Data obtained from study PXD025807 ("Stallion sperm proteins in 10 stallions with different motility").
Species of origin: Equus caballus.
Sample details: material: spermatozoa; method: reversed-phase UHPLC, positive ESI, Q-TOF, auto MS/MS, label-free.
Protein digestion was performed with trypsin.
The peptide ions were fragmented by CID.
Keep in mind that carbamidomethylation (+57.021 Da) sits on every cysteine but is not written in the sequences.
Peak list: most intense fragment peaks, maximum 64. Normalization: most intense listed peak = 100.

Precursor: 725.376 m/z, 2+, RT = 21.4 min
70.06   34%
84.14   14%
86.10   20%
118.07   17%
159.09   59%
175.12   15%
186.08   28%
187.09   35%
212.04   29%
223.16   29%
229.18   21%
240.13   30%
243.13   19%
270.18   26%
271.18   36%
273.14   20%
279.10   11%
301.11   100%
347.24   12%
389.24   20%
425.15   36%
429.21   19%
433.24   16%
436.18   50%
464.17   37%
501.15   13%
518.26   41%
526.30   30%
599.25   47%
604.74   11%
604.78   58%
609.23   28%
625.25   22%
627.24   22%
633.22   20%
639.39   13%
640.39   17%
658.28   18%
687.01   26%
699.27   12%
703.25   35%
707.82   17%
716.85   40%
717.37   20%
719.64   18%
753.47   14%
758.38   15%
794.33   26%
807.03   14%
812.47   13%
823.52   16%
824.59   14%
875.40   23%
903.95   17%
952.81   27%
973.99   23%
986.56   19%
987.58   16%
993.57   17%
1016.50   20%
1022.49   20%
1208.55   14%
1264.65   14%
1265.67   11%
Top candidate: GQDYYALLHITR
P(correct): 99%
Could also be: none close
Calculated mass: 1448.7412 Da
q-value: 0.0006
From protein: DnaJ heat shock protein family (Hsp40) member B13 (DNAJB13, A0A9L0RWH8)
Position in protein: 2-13
Organism: Equus caballus
Ion assignments: 175.12 = y1; 389.24 = y3; 526.30 = y4; 639.39 = y5; 823.52 = y7; 986.56 = y8; 1264.65 = y10; 186.08 = b2; 301.11 = b3; 464.17 = b4; 627.24 = b5; 609.23 = b5-H2O; 794.33 = b7-NH3; 436.18 = a4; 716.85 = prec-NH3²⁺; 86.10 = Imm-L/I